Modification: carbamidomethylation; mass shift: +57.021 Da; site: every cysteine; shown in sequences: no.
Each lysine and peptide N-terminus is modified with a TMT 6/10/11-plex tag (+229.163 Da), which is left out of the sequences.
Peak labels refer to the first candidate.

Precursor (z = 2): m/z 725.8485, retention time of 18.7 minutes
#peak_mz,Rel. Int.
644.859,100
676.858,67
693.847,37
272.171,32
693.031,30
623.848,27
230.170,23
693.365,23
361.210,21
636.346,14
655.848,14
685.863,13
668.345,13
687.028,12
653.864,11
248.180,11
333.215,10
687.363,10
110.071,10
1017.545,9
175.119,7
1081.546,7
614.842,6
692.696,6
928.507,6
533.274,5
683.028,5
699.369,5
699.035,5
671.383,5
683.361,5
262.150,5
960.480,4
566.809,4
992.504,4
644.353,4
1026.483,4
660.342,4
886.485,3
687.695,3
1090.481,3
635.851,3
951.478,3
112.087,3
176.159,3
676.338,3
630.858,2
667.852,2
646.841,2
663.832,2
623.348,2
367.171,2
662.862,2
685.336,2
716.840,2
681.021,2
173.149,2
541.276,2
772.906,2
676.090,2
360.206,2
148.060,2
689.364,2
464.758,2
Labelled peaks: imm(R-NH3) (112.087); y1 (175.119); whole tag (230.170); y2 (272.171); a1 (333.215); b1 (361.210); b8-H3PO4(2+) (541.276); b4 (671.383); prec-H3PO4(2+) (676.858); prec-CH4SO(2+) (693.847); prec-H2O(2+) (716.840); y9-H3PO4 (992.504); y9-CH4SO (1026.483); b8-H3PO4 (1081.546); y9 (1090.481)
Possible peptides:
#1 MPGRPPM[Oxidation]S[Phospho]PR, probability 0.90
Modified residues: oxidation on M7 and phosphorylation on S8 | Calculated mass: 1449.6825 Da | Mass error: -0.0 ppm | Protein's organism: Danio rerio

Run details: Sampled organism(s): Danio rerio. Recorded for this sample: material: liver; extract: IMAC phosphopeptide enrichment; tmt mix: wild type and elovl6 knockout livers. The protease here was trypsin. MS2 spectra: HCD, acquired on Q Exactive Plus.